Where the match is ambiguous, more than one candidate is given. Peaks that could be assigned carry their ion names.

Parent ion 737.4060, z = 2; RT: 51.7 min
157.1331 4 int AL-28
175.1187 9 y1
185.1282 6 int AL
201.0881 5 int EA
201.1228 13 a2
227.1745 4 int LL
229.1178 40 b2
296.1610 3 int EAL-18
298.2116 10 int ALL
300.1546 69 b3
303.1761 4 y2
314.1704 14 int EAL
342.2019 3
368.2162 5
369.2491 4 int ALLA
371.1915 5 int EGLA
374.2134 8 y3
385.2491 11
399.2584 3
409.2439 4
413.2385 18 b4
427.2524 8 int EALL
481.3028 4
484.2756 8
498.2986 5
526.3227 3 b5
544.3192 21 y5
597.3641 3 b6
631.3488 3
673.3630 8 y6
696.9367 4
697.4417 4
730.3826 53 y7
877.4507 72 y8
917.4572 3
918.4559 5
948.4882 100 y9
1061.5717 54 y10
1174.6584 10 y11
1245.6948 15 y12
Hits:
#1 VEALLAFGEGLAQR - 99%
Mods: none | Theoretical neutral mass: 1472.7987 Da | Share of listed intensity explained: 90% | Order not shown by the fragments: V1-E2, G10-L11

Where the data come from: Sample details: run type: standard. Dissociation method: HCD. The sample consists of synthetic peptides.